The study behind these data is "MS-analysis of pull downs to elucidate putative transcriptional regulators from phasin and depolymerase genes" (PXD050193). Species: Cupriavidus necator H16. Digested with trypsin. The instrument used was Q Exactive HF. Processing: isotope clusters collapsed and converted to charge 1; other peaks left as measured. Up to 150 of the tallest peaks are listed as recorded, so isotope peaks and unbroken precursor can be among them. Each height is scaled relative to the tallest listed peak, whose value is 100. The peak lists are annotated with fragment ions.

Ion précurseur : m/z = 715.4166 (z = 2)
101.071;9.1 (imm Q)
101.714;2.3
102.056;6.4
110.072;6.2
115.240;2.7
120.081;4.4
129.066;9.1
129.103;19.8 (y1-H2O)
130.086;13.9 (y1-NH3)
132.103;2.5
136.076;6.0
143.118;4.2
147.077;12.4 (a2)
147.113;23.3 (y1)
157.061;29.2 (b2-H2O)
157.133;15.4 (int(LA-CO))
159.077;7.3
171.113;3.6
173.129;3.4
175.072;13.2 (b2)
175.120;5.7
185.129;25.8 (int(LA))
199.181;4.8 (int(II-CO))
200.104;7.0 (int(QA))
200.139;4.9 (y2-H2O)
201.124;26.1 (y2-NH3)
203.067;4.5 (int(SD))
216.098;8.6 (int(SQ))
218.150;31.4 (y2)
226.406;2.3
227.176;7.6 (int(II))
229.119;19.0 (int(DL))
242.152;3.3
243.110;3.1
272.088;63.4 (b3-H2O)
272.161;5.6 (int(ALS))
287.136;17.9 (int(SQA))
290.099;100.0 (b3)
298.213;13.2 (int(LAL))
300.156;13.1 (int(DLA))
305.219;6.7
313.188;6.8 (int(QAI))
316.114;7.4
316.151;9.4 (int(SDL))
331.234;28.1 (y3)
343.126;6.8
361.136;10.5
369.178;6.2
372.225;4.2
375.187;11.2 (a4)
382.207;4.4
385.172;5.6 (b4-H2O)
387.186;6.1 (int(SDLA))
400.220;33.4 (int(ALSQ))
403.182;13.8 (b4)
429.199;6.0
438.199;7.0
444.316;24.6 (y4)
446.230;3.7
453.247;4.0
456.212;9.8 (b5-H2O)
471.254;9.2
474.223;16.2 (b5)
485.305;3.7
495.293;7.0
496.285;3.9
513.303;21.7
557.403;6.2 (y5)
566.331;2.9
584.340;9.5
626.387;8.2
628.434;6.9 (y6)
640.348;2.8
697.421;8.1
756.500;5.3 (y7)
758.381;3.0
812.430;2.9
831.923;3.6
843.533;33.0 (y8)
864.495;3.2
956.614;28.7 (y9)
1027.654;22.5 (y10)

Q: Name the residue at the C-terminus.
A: Lysine, K.

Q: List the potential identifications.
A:
1. SSDLALSQAIIIAK (confident, 99%)

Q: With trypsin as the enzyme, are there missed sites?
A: No missed sites.

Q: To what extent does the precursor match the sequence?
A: Theoretical m/z 715.4167; mass error -0.1 ppm.

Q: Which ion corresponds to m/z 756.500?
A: The peak at m/z 756.500 is the ion y7, which here means the last 7 residues (QAIIIAK), charge 1+.

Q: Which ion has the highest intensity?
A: m/z 290.099 is identified as b3, representing the first 3 residues (SSD), charge 1+.